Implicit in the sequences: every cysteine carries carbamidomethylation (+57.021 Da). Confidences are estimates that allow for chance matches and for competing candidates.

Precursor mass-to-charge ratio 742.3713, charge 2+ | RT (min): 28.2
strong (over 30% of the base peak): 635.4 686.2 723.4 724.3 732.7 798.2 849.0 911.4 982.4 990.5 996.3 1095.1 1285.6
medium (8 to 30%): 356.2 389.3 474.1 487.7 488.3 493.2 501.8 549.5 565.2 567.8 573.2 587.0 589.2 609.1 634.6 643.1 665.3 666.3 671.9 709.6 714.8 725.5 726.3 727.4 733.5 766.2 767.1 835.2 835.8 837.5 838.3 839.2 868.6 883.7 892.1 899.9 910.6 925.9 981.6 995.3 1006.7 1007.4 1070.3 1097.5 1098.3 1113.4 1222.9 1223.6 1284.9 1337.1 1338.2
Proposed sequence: VVGDMALYM(+15.99)VQNK
Confidence: high, 99%
Modifications: oxidation on M9 | Calculated mass: 1482.7211 Da | Explained intensity: 36% | Cleavages seen: 9 of 12 | Source protein: Pyruvate carboxylase (C8U37_10548, A0A2T5IMW3) | Position in protein: 876-888 | Species: Trichococcus patagoniensis | Precursor neutral mass: 1482.728 Da | Residues whose order the peaks leave open: G3-D4, N12-K13
Fragment annotation: 389.3 is y3; 488.3 is y4; 635.4 is y5; 798.2 is y6; 911.4 is y7; 982.4 is y8; 1113.4 is y9; 1285.6 is y11; 643.1 is y11 2+; 573.2 is b6; 686.2 is b7; 996.3 is b9; 1095.1 is b10; 1223.6 is b11; 474.1 is a5

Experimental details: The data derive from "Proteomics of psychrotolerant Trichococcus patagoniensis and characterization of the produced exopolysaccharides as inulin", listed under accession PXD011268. Origin (species): Trichococcus patagoniensis. Sample conditions: strain: DSM 18806T; material: cells; treatment: growth at 30 °C; extract: French press lysate, in-gel tryptic digest; fraction: gel slice a. Digestion was done with trypsin. Acquisition details: instrument LTQ Orbitrap, fragmentation CID. Fragment m/z values are accurate only to about 0.5.